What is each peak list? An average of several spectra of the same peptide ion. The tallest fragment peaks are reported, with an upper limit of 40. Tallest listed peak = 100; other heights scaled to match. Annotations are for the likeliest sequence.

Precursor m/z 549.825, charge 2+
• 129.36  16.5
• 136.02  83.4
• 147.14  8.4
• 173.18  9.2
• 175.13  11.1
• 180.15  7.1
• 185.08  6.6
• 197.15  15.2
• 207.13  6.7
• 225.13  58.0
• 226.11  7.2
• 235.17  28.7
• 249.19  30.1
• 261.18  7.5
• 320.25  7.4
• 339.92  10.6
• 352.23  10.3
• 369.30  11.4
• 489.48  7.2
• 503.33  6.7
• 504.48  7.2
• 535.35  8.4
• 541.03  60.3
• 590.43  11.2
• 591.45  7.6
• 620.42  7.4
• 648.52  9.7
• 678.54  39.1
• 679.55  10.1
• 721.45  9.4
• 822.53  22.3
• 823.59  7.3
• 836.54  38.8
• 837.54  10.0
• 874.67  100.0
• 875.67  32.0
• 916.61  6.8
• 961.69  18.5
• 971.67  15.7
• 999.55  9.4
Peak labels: y8+ = 874.67; p-H2O++ = 541.03; b2+ = 225.13; y6+ = 678.54; y8+ 13C = 875.67; y9+ = 961.69; a2+ = 197.15; y3+ = 369.30; y1+ = 175.13; y6++ = 339.92; y3-NH3+ = 352.23; y6+ 13C = 679.55; b2-H2O+ = 207.13
Peptide: HSPVPLVPPR (99%)
Modified residues: none
Formula: C51H83N15O12
Theoretical neutral mass: 1097.6346 Da
Intensity explained: 49%
Cleavages seen: 5 of 9
Residues the ladder does not order: P3-V4, P5-V7

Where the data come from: The biological material was derived from Zea mays. Fragmentation technique: HCD. Expect fragment mass errors of up to 0.5 m/z.